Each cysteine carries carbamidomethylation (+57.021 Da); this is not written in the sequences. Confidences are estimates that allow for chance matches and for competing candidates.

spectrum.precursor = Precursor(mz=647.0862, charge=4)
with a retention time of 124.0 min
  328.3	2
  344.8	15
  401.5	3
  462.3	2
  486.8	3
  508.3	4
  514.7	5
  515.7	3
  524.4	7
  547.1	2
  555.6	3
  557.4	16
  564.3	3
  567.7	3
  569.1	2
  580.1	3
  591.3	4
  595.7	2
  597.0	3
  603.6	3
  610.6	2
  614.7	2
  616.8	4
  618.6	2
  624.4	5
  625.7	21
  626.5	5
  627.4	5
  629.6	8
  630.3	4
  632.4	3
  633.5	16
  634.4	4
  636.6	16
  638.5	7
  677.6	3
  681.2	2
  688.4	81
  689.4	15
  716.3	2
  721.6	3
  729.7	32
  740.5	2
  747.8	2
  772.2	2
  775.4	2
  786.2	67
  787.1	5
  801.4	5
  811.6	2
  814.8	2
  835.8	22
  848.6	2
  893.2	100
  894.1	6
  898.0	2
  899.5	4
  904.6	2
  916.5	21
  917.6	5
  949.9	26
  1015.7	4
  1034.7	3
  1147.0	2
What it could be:
1. RYDELPVRELWLVDIPEGEEK - 0.99
Modifications: none
Molecular formula: C117H181N29O37
Share of listed intensity explained: 75%
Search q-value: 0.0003
Organism: Bacillus subtilis
Ion assignments: {"893.2": "b14++", "688.4": "y6+", "786.2": "b12++", "729.7": "b11++", "949.9": "b15++", "835.8": "b13++", "916.5": "y8+", "633.5": "b15+++", "636.6": "b10++", "557.4": "b13+++", "689.4": "y6+ isotope", "344.8": "y6++", "801.4": "y7+", "917.6": "y8+ isotope", "591.3": "y5+", "1015.7": "y9+", "899.5": "y8-NH3+", "677.6": "b5+", "580.1": "b9++", "564.3": "b4+"}

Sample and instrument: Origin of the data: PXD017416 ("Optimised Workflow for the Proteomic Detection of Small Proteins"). The sample was prepared from Bacillus subtilis subsp. subtilis str. 168. Recorded for this sample: strain: 168 trp+; material: cells; extract: Lys-C digest; method: LTQ Orbitrap Elite, CID. The experiment used CID for fragmentation. MS2 resolution: low (0.5 m/z tolerance).